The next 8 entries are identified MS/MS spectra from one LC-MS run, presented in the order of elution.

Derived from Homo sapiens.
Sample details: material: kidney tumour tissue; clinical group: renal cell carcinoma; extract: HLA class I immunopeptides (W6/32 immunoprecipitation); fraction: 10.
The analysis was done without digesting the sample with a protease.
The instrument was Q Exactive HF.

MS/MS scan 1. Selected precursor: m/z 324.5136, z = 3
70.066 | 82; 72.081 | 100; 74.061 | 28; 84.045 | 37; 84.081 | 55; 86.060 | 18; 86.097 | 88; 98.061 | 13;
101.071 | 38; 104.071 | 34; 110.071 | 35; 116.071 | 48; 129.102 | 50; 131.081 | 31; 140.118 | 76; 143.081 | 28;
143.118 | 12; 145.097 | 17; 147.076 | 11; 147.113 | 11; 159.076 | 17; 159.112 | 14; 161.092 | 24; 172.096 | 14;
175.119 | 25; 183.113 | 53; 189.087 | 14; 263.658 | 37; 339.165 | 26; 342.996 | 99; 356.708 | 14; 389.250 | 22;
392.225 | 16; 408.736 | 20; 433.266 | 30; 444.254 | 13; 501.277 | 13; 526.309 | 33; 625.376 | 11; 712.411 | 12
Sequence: STASVHTLR
Conf.: almost certain, 99%
Precursor error: -0.6 ppm
Intensity explained: 35%
Protein match: Carbohydrate-responsive element-binding protein (MLXIPL, Q9NP71)
Observed mass: 970.519 Da
Annotated peaks:
72.08 immonium V
74.06 immonium T
86.10 immonium L/I
110.07 immonium H
161.09 a2+
175.12 y1+
189.09 b2+
263.66 y4++
356.71 y6++
389.25 y3+
392.23 y7++
526.31 y4+
625.38 y5+
712.41 y6+

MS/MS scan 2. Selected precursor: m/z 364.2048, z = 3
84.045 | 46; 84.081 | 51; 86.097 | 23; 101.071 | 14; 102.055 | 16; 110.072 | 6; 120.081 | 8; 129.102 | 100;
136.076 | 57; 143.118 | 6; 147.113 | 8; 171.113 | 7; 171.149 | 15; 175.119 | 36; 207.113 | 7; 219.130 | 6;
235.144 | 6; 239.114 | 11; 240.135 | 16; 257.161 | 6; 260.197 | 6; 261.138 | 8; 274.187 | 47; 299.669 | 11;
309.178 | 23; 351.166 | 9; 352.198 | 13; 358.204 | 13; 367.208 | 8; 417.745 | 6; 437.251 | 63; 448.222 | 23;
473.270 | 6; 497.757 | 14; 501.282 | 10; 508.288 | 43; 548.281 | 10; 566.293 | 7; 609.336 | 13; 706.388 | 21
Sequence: QQKPTAYVR
Conf.: almost certain, 99%
Precursor error: -0.5 ppm
Intensity explained: 56%
Observed mass: 1089.593 Da
Annotated peaks:
84.05 immonium Q-NH3
84.08 immonium K-NH3
101.07 a1+
136.08 immonium Y
175.12 y1+
219.13 y3++
239.11 b2-H2O+
257.16 y2-NH3+
274.19 y2+
358.20 p-H2O+++
367.21 b3-H2O+
417.75 y7++
437.25 y3+
508.29 y4+
566.29 b5-NH3+
609.34 y5+
706.39 y6+

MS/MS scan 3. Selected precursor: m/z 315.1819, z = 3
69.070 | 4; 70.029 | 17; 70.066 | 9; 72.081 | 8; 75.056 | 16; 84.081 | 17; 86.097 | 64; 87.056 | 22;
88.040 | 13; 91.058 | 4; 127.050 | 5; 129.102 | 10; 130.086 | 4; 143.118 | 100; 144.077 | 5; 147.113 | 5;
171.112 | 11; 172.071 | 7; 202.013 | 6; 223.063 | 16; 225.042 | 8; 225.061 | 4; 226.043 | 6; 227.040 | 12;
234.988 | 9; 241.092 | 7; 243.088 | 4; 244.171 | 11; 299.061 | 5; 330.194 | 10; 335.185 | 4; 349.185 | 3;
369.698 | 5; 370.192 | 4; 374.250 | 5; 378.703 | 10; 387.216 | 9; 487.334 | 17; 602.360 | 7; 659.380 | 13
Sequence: GINGDIRAK
Conf.: almost certain, 99%
Precursor error: -0.9 ppm
Intensity explained: 69%
Protein match: Hepatocyte nuclear factor 4-alpha (HNF4A, P41235)
Observed mass: 942.524 Da
Annotated peaks:
84.08 immonium K-NH3
86.10 immonium L/I
87.06 immonium N
88.04 immonium D
129.10 y1-H2O+
130.09 y1-NH3+
143.12 a2+
144.08 int. NG-CO
147.11 y1+
171.11 b2+
172.07 int. NG
244.17 y4++
330.19 y6++
374.25 y3+
378.70 y7-NH3++
387.22 y7++
487.33 y4+
602.36 y5+
659.38 y6+

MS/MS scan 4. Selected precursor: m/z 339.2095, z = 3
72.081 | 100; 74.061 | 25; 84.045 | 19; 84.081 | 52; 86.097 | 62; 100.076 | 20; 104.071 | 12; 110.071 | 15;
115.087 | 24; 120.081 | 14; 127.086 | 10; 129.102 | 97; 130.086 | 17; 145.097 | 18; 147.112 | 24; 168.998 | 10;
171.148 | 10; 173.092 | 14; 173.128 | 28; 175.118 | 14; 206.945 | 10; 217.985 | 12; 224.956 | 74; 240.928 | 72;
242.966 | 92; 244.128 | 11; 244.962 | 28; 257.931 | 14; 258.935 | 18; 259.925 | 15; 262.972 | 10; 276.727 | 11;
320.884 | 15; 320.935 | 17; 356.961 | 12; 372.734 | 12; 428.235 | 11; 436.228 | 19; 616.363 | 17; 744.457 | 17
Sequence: ATVKEQIVK
Conf.: highly likely, 95%
Precursor error: -0.7 ppm
Intensity explained: 44%
Protein match: Conserved oligomeric Golgi complex subunit 6 (COG6, Q9Y2V7)
Observed mass: 1014.607 Da
Annotated peaks:
72.08 immonium V
74.06 y1++
84.05 immonium E-H2O
84.08 immonium K-NH3
86.10 immonium L/I
129.10 y1-H2O+
130.09 y1-NH3+
145.10 a2+
147.11 y1+
173.09 b2+
372.73 y6++
616.36 y5+
744.46 y6+

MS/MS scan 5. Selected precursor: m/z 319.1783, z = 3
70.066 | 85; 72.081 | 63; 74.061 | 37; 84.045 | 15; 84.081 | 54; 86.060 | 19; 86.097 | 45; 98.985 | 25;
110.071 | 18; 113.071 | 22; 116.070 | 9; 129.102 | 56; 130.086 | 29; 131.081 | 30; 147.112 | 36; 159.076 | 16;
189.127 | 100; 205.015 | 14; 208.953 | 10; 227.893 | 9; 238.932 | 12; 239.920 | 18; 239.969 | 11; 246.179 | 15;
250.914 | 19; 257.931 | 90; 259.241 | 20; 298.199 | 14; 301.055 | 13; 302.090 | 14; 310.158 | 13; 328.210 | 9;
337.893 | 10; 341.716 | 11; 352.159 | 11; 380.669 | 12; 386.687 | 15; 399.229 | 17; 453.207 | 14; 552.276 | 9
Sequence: GTDSHLVVK
Conf.: almost certain, 99%
Precursor error: -0.4 ppm
Intensity explained: 44%
Protein match: Arf-GAP with Rho-GAP domain, ANK repeat and PH domain-containing protein 1 (ARAP1, Q96P48)
Observed mass: 954.513 Da
Annotated peaks:
72.08 immonium V
74.06 y1++
84.08 immonium K-NH3
86.10 immonium L/I
110.07 immonium H
129.10 y1-H2O+
130.09 y1-NH3+
131.08 a2+
147.11 y1+
159.08 b2+
246.18 y2+
298.20 y5++
341.72 y6++
399.23 y7++
453.21 int. DSHL

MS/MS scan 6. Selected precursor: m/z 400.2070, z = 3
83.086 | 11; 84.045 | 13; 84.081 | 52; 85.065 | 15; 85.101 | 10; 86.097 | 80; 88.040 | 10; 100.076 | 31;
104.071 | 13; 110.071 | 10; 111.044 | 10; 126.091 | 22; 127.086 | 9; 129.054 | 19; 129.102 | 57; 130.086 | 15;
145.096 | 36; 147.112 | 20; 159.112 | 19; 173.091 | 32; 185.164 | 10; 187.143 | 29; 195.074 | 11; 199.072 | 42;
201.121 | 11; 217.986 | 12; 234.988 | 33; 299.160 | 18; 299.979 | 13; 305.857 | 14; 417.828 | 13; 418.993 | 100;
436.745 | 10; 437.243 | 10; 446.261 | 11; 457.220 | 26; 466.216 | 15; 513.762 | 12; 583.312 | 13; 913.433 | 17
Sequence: ATIDSQHGIEK
Conf.: highly likely, 90%
Precursor error: +0.2 ppm
Intensity explained: 45%
Protein match: von Willebrand factor A domain-containing protein 5A (VWA5A, O00534)
Observed mass: 1197.599 Da
Annotated peaks:
84.05 immonium E-H2O
84.08 immonium K-NH3
86.10 immonium L/I
88.04 immonium D
110.07 immonium H
129.10 y1-H2O+
130.09 y1-NH3+
145.10 a2+
147.11 y1+
173.09 b2+
446.26 y4+
457.22 y8++
513.76 y9++
583.31 y5+
913.43 y8+

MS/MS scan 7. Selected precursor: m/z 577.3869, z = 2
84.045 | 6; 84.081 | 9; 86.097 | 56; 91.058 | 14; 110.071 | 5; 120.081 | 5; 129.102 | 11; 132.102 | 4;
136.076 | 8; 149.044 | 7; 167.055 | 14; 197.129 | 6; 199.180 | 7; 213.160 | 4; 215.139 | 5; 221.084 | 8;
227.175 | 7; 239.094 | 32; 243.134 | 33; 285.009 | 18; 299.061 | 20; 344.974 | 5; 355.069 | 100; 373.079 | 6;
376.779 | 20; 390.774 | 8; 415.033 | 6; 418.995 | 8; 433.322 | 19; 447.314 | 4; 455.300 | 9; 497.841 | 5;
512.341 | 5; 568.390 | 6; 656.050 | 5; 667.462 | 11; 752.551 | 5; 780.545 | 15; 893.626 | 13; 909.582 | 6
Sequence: GRLKLVLLEL
Conf.: almost certain, 99%
Precursor error: -0.2 ppm
Intensity explained: 33%
Protein match: 26S proteasome non-ATPase regulatory subunit 8 (PSMD8, P48556)
Observed mass: 1152.759 Da
Annotated peaks:
84.05 immonium E-H2O
84.08 immonium K-NH3
86.10 immonium L/I
132.10 y1+
243.13 y2-H2O+
390.77 b7++
447.31 b8++
455.30 b4+
568.39 b5+
667.46 b6+
752.55 a7+
780.55 b7+
893.63 b8+

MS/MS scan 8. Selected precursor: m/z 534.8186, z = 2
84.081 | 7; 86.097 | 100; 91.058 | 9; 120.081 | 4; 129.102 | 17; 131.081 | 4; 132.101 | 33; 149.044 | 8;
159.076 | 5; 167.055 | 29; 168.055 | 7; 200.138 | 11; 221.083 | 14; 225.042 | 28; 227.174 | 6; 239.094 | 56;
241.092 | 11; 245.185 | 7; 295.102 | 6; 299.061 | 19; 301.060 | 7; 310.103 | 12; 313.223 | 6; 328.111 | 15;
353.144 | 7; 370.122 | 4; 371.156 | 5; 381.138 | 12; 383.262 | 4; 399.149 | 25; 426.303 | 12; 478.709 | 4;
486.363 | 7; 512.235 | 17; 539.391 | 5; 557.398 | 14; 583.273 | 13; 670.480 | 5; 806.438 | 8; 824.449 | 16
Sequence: (pyro)-QESALAKLLL
Conf.: almost certain, 99%
Precursor error: -0.0 ppm
Intensity explained: 59%
Protein match: Transmembrane protein 176A (TMEM176A, Q96HP8)
Observed mass: 1067.623 Da
Annotated peaks:
84.08 immonium K-NH3
86.10 immonium L/I
131.08 int. SA-CO
132.10 y1+
159.08 int. SA
200.14 int. AK
227.17 y2-H2O+
245.19 y2+
310.10 b3-H2O+
313.22 int. LAK
328.11 b3+
371.16 a4+
381.14 b4-H2O+
399.15 b4+
426.30 int. LAKL
486.36 y4+
512.24 b5+
557.40 y5+
583.27 b6+
670.48 y6+
806.44 b8-H2O+
824.45 b8+